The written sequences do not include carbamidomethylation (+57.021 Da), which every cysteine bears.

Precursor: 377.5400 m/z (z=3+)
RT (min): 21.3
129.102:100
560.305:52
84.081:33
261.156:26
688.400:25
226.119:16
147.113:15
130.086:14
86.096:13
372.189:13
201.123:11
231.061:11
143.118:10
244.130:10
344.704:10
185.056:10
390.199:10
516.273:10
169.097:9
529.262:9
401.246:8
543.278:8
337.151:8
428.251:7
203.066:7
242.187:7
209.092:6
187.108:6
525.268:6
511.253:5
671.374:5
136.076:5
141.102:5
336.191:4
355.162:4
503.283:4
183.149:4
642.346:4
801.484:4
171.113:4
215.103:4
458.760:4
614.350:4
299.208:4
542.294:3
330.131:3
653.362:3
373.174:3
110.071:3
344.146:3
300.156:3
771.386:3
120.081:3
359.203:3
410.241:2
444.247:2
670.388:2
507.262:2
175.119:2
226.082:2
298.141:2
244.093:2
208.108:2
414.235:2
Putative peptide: VDDLKGIENK
Certainty: very high
Chemical formula: C48H83N13O18
Precursor mass error: +0.2 ppm
Order not fixed by the main ion series: none
Matched peaks:
  84.08 immonium K-NH3
  86.10 immonium L/I
  129.10 y1-H2O
  130.09 y1-NH3
  143.12 int GI-CO
  147.11 y1
  171.11 int GI
  187.11 a2
  203.07 int DD-CO
  215.10 b2
  226.08 int EN-H2O
  231.06 int DD
  242.19 int LK
  244.09 int EN
  244.13 y2-NH3
  261.16 y2
  299.21 int LKG
  300.16 int GIE
  330.13 b3
  336.19 y6-NH3++
  344.15 int DDL
  344.70 y6++
  372.19 y3-H2O
  373.17 y3-NH3
  390.20 y3
  401.25 y7++
  414.24 int DLKG
  428.25 int KGIE
  458.76 y8++
  503.28 y4
  507.26 y9-H2O++
  516.27 y9++
  542.29 y5-H2O
  543.28 y5-NH3
  560.31 y5
  670.39 y6-H2O
  671.37 y6-NH3
  688.40 y6
  801.48 y7

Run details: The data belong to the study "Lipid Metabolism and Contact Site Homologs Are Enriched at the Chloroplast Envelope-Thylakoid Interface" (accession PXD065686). Origin (species): Lathyrus oleraceus. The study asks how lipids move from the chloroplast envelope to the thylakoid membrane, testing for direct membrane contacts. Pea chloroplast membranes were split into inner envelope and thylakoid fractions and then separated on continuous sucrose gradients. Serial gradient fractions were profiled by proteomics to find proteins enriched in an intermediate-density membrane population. Sample conditions: material: chloroplast membrane fraction; extract: sucrose gradient membrane fraction, in-gel tryptic digest. Proteins were proteolysed with trypsin. The experiment used Orbitrap Eclipse as its mass spectrometer.